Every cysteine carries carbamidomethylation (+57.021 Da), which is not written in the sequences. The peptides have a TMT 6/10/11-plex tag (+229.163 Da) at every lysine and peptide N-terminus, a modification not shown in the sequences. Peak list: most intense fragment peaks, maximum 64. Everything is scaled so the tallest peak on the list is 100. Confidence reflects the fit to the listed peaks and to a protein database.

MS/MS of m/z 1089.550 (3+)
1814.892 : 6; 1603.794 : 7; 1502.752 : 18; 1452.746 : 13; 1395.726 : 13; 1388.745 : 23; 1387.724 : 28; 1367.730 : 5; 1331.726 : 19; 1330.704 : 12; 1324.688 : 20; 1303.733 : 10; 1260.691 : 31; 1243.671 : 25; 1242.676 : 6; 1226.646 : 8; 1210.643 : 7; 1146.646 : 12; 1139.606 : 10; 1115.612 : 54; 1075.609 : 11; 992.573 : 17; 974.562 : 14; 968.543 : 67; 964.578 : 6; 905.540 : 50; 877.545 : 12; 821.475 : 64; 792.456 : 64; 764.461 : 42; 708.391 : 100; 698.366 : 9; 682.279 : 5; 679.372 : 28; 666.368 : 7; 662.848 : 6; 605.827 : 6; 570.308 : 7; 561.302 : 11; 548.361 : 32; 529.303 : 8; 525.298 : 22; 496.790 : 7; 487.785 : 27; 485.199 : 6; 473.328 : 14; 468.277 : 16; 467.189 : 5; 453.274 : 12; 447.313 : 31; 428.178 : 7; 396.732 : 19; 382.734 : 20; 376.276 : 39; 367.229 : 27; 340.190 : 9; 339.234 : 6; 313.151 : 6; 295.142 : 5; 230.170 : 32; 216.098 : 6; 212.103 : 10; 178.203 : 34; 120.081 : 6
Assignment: HTGPGILSM[Oxidation]ANAGPNTN[Deamidated]GSQFFICTAK
Match confidence: 99%
Alternatives: nothing close
Modified residues: oxidation on M9 and deamidation on N17
Calculated mass: 3265.6266 Da
Matched intensity: 91%
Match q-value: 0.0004
Protein match: Peptidyl-prolyl cis-trans isomerase A (Ppia, P17742)
Location: 92-118
Stretches of unproven order: P4-G5, P14-N15
Peaks accounted for: 120.081 immonium F; 212.103 internal PN; 216.098 internal NT; 230.170 whole tag; 295.142 internal FF; 313.151 internal PNT; 339.234 a1; 340.190 b5++; 367.229 b1; 376.276 y1; 396.732 b6++; 428.178 internal PNTN[Deamidated]; 447.313 y2; 453.274 b7++; 468.277 b2; 485.199 internal PNTN[Deamidated]G; 487.785 b8-H2O++; 496.790 b8++; 525.298 b3; 548.361 y3; 561.302 b9-H2O++; 570.308 b9++; 605.827 b10++; 662.848 b11++; 679.372 b5; 698.366 b12++; 708.391 y4; 764.461 a6; 792.456 b6; 821.475 y5; 877.545 a7; 905.540 b7; 964.578 a8; 968.543 y6; 974.562 b8-H2O; 992.573 b8; 1075.609 b9-CH4SO; 1115.612 y7; 1139.606 b9; 1146.646 b10-CH4SO; 1210.643 b10; 1226.646 y8-NH3; 1243.671 y8; 1260.691 b11-CH4SO; 1324.688 b11; 1330.704 y9; 1331.726 b12-CH4SO; 1367.730 a12; 1387.724 y10; 1388.745 b13-CH4SO; 1395.726 b12; 1452.746 b13; 1502.752 y11; 1603.794 y12; 1814.892 y14

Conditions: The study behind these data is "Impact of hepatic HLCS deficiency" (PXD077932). Sampled organism(s): Mus musculus. The digesting enzyme was trypsin. Instrument: Orbitrap Fusion Lumos; fragmentation: HCD.